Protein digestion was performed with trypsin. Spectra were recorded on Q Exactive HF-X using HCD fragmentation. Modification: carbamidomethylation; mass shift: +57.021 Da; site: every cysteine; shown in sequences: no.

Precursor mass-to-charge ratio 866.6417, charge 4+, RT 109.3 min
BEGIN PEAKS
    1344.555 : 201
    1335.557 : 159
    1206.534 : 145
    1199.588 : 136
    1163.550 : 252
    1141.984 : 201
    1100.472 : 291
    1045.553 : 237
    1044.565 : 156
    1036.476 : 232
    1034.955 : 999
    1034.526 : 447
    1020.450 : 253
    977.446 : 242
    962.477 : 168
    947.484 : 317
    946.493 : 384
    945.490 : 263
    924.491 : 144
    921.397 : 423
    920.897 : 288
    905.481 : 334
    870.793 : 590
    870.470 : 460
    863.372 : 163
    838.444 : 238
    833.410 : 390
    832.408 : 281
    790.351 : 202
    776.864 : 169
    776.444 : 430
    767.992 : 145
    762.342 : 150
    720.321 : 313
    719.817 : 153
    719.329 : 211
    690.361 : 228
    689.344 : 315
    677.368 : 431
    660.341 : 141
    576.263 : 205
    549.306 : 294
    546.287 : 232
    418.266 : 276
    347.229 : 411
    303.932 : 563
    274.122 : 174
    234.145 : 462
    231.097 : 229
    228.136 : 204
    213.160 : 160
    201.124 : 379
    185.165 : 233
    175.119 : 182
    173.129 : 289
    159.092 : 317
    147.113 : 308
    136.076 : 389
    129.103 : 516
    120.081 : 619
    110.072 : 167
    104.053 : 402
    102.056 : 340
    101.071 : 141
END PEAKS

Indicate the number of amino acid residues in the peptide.
Residues: 30.

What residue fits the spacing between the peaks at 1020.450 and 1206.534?
Observed 186.084, residue mass 186.079, matched to tryptophan (W).

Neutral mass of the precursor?
Using (m/z − 1.00728) × 4, the mass is 3462.538 Da.

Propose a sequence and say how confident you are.
  KGSSTDISEDWEKDFDLDMTEEEVQMALSK	very strong, 99%

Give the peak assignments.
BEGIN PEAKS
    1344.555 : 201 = b23(2+)
    1335.557 : 159 = b12
    1206.534 : 145 = b11
    1199.588 : 136 = ?
    1163.550 : 252 = y10
    1141.984 : 201 = b20-H2O(2+)
    1100.472 : 291 = b19(2+)
    1045.553 : 237 = ?
    1044.565 : 156 = ?
    1036.476 : 232 = ?
    1034.955 : 999 = b18(2+)
    1034.526 : 447 = y9
    1020.450 : 253 = b10
    977.446 : 242 = b17(2+)
    962.477 : 168 = ?
    947.484 : 317 = ?
    946.493 : 384 = ?
    945.490 : 263 = ?
    924.491 : 144 = ?
    921.397 : 423 = b16(2+)+i
    920.897 : 288 = b16(2+)
    905.481 : 334 = y8
    870.793 : 590 = ?
    870.470 : 460 = ?
    863.372 : 163 = b15(2+)
    838.444 : 238 = ?
    833.410 : 390 = ?
    832.408 : 281 = ?
    790.351 : 202 = ?
    776.864 : 169 = ?
    776.444 : 430 = y7
    767.992 : 145 = ?
    762.342 : 150 = ?
    720.321 : 313 = ?
    719.817 : 153 = ?
    719.329 : 211 = ?
    690.361 : 228 = ?
    689.344 : 315 = b7
    677.368 : 431 = y6
    660.341 : 141 = y6-NH3
    576.263 : 205 = b6
    549.306 : 294 = y5
    546.287 : 232 = ?
    418.266 : 276 = y4
    347.229 : 411 = y3
    303.932 : 563 = ?
    274.122 : 174 = ?
    234.145 : 462 = y2
    231.097 : 229 = int. TE
    228.136 : 204 = int. VQ
    213.160 : 160 = ?
    201.124 : 379 = y4-NH3(2+)
    185.165 : 233 = ?
    175.119 : 182 = ?
    173.129 : 289 = ?
    159.092 : 317 = Imm-W
    147.113 : 308 = y1
    136.076 : 389 = ?
    129.103 : 516 = y1-H2O
    120.081 : 619 = Imm-F
    110.072 : 167 = ?
    104.053 : 402 = Imm-M
    102.056 : 340 = Imm-E
    101.071 : 141 = Imm-Q
END PEAKS

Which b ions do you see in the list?
b6, b7, b10, b11, b12, b15, b16, b17, b18, b19 and b23.

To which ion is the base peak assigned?
The peak at m/z 1034.955 is assigned to b18(2+), which represents the first 18 residues (KGSSTDISEDWEKDFDLD), charge 2+.

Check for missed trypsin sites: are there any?
The chain stayed uncut after K1 and K13, which makes 2.